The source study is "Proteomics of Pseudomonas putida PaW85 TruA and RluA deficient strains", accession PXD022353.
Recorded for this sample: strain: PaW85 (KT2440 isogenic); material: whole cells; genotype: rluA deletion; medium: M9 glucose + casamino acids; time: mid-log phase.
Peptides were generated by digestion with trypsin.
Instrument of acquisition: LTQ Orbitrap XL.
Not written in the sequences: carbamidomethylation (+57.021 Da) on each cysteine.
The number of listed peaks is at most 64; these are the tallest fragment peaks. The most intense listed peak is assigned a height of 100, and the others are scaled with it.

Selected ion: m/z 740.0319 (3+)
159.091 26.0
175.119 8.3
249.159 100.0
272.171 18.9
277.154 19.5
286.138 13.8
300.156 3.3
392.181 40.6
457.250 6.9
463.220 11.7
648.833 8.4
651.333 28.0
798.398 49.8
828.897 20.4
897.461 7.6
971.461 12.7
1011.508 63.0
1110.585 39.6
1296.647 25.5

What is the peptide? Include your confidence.
1. YLDAVSSWWVNVFGHANPR	99%

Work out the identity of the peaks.
175.119 -> y1 | 272.171 -> y2 | 457.250 -> y4 | 651.333 -> y6 | 798.398 -> y7 | 897.461 -> y8 | 1011.508 -> y9 | 1110.585 -> y10 | 1296.647 -> y11 | 648.833 -> y11²⁺ | 828.897 -> y14²⁺ | 971.461 -> y17²⁺ | 277.154 -> b2 | 392.181 -> b3 | 463.220 -> b4 | 249.159 -> a2 | 286.138 -> internal DAV | 300.156 -> internal LDA | 159.091 -> W immonium

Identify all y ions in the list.
y1, y2, y4, y6, y7, y8, y9, y10, y11, y14 and y17.